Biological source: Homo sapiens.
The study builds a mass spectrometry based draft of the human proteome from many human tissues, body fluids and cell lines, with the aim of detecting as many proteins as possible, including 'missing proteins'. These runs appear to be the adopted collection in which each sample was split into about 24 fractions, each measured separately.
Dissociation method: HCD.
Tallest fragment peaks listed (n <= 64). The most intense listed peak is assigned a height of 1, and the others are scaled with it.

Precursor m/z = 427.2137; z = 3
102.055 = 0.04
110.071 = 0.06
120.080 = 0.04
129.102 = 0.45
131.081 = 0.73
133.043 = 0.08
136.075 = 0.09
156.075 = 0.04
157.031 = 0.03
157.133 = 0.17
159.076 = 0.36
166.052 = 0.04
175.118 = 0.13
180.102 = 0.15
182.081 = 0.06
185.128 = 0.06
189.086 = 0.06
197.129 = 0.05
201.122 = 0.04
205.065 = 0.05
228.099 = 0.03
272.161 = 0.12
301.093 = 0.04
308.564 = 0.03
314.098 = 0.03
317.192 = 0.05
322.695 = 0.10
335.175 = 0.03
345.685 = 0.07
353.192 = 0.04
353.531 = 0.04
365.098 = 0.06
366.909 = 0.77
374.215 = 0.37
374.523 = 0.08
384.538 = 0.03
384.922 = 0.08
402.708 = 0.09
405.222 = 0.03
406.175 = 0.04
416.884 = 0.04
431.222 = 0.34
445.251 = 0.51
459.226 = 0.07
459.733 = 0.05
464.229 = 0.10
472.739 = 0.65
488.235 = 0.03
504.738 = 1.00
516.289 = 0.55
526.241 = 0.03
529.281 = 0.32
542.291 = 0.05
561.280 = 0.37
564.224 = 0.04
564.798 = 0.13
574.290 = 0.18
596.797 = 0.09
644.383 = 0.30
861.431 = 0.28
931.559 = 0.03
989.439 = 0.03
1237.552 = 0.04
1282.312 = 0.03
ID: SAIM[Oxidation]GC[Carbamidomethyl]KAAGAAR
Estimated confidence: almost certain
Modifications: oxidation on M4 and carbamidomethylation on C6; Molecular formula: C50H90N18O17S2; Monoisotopic mass: 1278.6173 Da; Bond coverage: 11 of 12; Protein: Alcohol dehydrogenase 1A (ADH1A, P07327); Residues: 207-219; Taxon: Homo sapiens; Precursor neutral mass: 1278.619 Da
Marked peaks: 131.081 is a2; 133.043 is C(cam) immonium; 157.133 is AI-CO internal; 159.076 is b2; 175.118 is y1; 185.128 is AI internal; 205.065 is M[Oxidation]G internal; 272.161 is b3; 317.192 is y3; 322.695 is y7++; 374.215 is y4; 374.523 is y11+++; 402.708 is y8++; 431.222 is y9++; 445.251 is y5; 472.739 is y10-CH4SO++; 504.738 is y10++; 516.289 is y6; 529.281 is y11-CH4SO++; 561.280 is y11++; 564.798 is y12-CH4SO++; 596.797 is y12++; 644.383 is y7; 861.431 is y9